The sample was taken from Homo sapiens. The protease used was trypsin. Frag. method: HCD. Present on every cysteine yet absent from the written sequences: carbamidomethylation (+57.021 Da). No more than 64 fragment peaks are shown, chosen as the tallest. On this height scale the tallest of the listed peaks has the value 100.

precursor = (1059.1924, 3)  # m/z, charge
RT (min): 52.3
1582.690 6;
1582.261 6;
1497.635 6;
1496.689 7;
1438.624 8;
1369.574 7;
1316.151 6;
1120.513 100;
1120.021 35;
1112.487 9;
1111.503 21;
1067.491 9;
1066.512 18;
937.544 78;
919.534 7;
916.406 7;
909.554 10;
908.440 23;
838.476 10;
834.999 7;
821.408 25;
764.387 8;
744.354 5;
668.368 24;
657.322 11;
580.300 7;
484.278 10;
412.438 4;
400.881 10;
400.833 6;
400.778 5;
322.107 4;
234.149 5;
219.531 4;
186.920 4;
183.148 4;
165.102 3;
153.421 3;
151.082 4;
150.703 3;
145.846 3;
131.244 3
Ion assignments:
234.149: y2
484.278: internal-PSSLV
580.300: y6
764.387: y8
821.408: y9
838.476: b9
908.440: y10
909.554: a10
919.534: b10-H2O
937.544: b10
1066.512: y12
1111.503: y25-NH3 2+
1120.021: y25 2+
Shortlist: {"VGLPSPSSLVPGSSSQLSGNGNSGTSGPSGSTTSK": "strong"}
Mods: none; Calculated mass: 3174.5277 Da; Precursor error: +8.7 ppm; Organism: Homo sapiens; Precursor neutral mass: 3174.555 Da; Residues whose order the peaks leave open: V1-L9, P11-S23, G24-T25, P28-S29, G30-T33, S34-K35